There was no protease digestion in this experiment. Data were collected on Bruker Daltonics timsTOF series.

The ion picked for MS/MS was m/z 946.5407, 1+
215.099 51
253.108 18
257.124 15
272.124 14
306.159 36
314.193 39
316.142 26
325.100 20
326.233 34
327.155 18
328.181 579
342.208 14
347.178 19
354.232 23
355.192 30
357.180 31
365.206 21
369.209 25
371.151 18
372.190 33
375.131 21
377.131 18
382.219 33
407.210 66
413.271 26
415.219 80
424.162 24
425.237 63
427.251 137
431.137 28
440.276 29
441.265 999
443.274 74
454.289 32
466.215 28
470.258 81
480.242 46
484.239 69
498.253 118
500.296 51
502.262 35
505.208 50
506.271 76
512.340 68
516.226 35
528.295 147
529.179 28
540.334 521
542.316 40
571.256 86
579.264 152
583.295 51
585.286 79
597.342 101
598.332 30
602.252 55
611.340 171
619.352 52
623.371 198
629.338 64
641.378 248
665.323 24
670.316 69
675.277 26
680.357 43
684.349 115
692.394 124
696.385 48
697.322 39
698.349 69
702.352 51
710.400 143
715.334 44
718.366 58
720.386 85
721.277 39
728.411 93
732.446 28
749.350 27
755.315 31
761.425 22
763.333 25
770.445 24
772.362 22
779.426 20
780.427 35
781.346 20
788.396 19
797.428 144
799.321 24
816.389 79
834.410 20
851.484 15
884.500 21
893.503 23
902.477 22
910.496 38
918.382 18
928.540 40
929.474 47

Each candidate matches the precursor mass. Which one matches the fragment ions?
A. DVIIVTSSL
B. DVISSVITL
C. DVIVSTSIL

Select A (DVIIVTSSL).

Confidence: firm
Peak annotations: 306.159 is y3, 407.210 is y4, 506.271 is y5, 619.352 is y6, 732.446 is y7, 215.099 is b2, 328.181 is b3, 441.265 is b4, 540.334 is b5, 641.378 is b6, 728.411 is b7, 623.371 is b6-H2O, 710.400 is b7-H2O, 797.428 is b8-H2O, 413.271 is a4, 512.340 is a5, 928.540 is precursor-H2O
Further peaks fit a co-eluting peptide: NAFDGPITI/1 at m/z 947.48, with 443.274 is y4, 500.296 is y5, 602.252 is b6, 715.334 is b7, 816.389 is b8